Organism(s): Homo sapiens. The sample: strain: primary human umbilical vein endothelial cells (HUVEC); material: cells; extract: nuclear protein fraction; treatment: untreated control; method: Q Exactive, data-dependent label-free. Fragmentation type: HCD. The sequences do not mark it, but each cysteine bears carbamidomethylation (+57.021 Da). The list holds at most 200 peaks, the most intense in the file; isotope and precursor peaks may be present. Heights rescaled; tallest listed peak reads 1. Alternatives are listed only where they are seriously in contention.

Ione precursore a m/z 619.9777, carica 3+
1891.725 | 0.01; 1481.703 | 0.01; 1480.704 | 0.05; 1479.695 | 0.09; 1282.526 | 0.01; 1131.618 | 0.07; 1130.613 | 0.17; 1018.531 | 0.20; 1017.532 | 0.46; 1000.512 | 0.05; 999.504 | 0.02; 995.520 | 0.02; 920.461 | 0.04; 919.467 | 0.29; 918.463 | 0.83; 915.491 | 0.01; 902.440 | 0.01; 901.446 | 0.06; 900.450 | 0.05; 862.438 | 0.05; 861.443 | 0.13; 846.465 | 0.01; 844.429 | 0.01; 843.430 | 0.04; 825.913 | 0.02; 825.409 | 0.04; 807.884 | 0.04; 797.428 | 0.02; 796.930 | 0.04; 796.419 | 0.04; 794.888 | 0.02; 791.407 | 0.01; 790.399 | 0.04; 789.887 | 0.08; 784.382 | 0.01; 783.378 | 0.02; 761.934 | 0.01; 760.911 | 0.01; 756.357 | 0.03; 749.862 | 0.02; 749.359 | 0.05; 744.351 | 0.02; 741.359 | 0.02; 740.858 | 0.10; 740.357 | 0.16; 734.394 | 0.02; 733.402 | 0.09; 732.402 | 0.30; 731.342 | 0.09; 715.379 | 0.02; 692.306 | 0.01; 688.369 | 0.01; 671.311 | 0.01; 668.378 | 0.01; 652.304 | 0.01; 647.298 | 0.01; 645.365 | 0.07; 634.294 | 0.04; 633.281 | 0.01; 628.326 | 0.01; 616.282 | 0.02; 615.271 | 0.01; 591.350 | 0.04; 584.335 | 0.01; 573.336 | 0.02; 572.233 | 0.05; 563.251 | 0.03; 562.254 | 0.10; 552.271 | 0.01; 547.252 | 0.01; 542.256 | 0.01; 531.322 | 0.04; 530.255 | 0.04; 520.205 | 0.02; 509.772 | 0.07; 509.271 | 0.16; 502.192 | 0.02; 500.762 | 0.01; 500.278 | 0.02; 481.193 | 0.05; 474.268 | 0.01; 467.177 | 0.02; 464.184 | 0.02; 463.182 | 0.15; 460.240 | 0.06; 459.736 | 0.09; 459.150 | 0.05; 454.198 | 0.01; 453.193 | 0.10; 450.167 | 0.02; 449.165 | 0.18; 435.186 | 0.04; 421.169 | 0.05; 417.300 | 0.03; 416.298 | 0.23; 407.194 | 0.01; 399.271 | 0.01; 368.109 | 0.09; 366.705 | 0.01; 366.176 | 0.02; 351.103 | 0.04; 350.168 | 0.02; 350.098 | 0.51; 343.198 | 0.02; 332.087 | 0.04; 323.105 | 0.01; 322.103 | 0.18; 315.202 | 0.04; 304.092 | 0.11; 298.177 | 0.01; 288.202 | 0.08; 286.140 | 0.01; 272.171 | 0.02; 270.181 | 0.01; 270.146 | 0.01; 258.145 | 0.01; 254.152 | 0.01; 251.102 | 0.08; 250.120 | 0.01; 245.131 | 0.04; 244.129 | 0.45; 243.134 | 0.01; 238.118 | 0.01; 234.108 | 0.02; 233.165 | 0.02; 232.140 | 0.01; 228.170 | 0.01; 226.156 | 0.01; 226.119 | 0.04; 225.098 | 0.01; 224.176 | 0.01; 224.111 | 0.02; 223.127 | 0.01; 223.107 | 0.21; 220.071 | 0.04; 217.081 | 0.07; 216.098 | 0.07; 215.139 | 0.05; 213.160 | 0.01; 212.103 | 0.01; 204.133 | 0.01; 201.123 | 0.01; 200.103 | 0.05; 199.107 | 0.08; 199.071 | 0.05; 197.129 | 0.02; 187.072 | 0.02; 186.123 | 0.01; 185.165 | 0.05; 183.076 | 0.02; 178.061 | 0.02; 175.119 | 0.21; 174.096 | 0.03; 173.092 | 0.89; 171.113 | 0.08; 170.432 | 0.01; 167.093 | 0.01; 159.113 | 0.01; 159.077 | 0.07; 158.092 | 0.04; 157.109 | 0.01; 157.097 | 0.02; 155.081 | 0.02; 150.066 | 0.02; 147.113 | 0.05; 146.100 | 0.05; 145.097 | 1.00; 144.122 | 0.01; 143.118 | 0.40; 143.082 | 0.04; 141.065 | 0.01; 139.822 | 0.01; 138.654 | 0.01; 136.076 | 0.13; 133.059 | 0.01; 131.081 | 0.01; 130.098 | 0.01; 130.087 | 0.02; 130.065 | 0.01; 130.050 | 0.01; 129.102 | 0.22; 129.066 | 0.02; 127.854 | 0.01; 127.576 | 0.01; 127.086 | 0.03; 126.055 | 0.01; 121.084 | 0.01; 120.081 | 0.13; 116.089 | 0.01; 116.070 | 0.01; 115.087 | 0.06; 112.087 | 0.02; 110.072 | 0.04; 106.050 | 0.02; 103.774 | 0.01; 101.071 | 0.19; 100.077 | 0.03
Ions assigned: 175.12 [y1]; 288.20 [y2]; 416.30 [y3]; 531.32 [y4]; 645.37 [y5]; 732.40 [y6]; 366.71 [y6(2+)]; 861.44 [y7]; 918.46 [y8]; 459.74 [y8(2+)]; 1017.53 [y9]; 509.27 [y9(2+)]; 1130.61 [y10]; 157.11 [y1-H2O]; 158.09 [y1-NH3]; 399.27 [y3-NH3]; 715.38 [y6-NH3]; 843.43 [y7-H2O]; 900.45 [y8-H2O]; 901.45 [y8-NH3]; 1000.51 [y9-NH3]; 500.76 [y9-NH3(2+)]; 157.10 [a2]; 270.18 [int. IVG]; 286.14 [int. VGE]; 112.09 [imm(R-NH3)]; 417.30 [y3 M+1]; 460.24 [y8(2+) M+1]; 509.77 [y9(2+) M+1]; 733.40 [y6 M+1]; 844.43 [y7-H2O M+1]; 862.44 [y7 M+1]; 919.47 [y8 M+1]; 1018.53 [y9 M+1]; 1131.62 [y10 M+1]
Sequence: (+42.01)-AAVWEEIVGESNDKLR
Confidence: 0.90
Modified residues: acetylation on the N-terminus | Bonds covered: 10 of 15 | Source protein: Nucleoporin SEH1 (SEH1L, Q96EE3) | Organism: Homo sapiens | Measured neutral mass: 1856.911 Da